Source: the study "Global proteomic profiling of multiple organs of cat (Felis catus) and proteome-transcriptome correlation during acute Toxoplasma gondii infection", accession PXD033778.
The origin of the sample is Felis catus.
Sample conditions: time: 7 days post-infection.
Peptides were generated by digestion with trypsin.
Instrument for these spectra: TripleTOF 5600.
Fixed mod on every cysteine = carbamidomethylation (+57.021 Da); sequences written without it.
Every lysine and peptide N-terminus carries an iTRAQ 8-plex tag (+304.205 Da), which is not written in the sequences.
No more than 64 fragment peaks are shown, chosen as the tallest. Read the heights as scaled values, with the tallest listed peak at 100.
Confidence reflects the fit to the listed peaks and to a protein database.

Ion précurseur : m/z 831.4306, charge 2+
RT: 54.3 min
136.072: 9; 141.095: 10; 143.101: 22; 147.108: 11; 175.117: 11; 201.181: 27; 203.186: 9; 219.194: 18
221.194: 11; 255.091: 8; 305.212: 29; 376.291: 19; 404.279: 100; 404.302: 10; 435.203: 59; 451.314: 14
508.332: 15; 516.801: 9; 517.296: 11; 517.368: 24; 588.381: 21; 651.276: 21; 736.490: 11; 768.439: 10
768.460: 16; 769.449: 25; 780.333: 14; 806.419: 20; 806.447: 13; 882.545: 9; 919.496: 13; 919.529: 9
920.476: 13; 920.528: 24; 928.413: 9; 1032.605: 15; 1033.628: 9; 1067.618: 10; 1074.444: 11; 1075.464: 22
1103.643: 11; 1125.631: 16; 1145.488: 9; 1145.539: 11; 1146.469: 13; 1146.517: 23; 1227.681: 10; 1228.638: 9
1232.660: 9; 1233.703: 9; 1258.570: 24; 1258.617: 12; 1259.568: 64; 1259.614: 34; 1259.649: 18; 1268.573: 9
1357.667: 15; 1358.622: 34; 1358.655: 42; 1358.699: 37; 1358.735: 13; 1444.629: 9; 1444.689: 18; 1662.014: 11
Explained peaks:
b1	404.279
y3	435.203
b9	1358.699
cleaved tag	305.212
y10	1258.570
b2	517.368
y5	651.276
a1	376.291
y6	780.333
y1	175.117
y8	1074.444
b5	882.545
y9	1145.488
Proposed sequence: VLAFFETDMER 0.99
Elemental formula: C68[13C]7H116N17[15N]O22S
Calculated monoisotopic mass: 1660.8437 Da
Cleavages seen: 8 of 10
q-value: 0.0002